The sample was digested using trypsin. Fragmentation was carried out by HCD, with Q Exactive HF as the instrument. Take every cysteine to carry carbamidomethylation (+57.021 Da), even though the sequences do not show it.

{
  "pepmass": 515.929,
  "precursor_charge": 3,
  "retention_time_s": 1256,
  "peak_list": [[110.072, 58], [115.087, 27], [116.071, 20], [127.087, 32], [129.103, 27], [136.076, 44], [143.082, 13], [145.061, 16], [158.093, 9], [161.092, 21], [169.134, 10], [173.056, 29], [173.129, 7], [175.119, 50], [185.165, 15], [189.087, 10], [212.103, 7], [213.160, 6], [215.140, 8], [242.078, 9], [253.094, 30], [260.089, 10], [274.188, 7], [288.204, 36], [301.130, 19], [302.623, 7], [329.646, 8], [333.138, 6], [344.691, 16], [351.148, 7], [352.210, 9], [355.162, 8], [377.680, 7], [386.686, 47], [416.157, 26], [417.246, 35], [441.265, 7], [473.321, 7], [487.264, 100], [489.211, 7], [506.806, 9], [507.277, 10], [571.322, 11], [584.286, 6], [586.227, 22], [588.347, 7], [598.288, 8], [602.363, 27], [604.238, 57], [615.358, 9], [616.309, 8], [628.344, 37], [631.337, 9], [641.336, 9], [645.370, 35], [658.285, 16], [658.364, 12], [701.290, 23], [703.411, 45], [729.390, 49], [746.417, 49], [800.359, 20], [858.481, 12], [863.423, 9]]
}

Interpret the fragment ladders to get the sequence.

The precursor ion (m/z 515.929, charge 3+) has a neutral mass of 1544.765 Da.

y ions in order from the C-terminus, measured from water plus a proton (19.018):
y1 175.119: +156.101 = R
y2 288.204: +113.085 = L/I
y3 417.246: +129.042 = E
y4 588.347: +171.101 = K(+43.01)
y5 645.370: +57.023 = G
y6 746.417: +101.047 = T
Subtracting the last y ion from MH+: 799.36 = an unread stretch

With a proton (1.007) as the starting point, the b ladder from the N-terminus reads:
b2 189.087: +188.080 = a gap that could be G + M, or S + T
b4 489.211: +300.124 = a gap that could be H + Y, or N + W
b5 604.238: +115.027 = D
b6 701.290: +97.052 = P
b7 800.359: +99.069 = V

The steps fix {188.080}{300.124}DPVTGK[+43.0058]ELR, where a mass stands for residues that they leave open. L stands for leucine or isoleucine, which have the same mass.

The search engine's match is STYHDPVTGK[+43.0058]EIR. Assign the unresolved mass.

- ST: calculated 188.080, observed 188.080
- YH: calculated 300.122, observed 300.124
Peptide mass: 1544.758 Da (calculated).

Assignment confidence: high
Matched peaks: 110.072: immonium H; 604.238: b5; 175.119: y1; 729.390: y6-NH3; 746.417: y6; 136.076: immonium Y; 628.344: y5-NH3; 288.204: y2; 417.246: y3; 645.370: y5; 253.094: internal HD; 416.157: internal YHD; 701.290: b6; 586.227: b5-H2O; 161.092: a2; 800.359: b7; 301.130: internal YH; 571.322: y4-NH3; 189.087: b2; 158.093: y1-NH3; 489.211: b4; 351.148: b6^2; 302.623: b5^2; 588.347: y4